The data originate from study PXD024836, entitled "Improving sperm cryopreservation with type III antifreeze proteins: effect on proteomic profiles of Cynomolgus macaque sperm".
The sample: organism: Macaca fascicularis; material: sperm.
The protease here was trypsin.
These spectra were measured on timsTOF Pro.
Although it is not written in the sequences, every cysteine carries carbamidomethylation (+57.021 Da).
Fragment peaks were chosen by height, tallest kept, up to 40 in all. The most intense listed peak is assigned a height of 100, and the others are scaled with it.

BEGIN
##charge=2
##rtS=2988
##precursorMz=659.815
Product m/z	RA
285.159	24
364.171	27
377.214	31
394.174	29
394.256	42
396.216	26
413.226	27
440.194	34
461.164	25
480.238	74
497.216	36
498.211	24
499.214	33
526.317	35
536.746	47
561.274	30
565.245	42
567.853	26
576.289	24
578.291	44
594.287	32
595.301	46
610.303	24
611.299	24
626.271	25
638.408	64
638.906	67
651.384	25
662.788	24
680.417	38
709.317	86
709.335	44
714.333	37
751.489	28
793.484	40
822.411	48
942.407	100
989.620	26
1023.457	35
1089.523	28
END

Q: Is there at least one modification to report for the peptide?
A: No, none.

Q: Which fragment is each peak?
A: 377.214 = y3 +VMK, 578.291 = y5 +NS, 709.335 = y6 +M, 822.411 = y7 +L, 480.238 = y8++ +H, 594.287 = y10++ +VE, 497.216 = b4, 610.303 = b5 +L, 942.407 = b8 +MNS, 561.274 = y5-NH3, 1023.457 = b9-H2O

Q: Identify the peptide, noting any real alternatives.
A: MVEHLMNSVMK
ID confidence: confident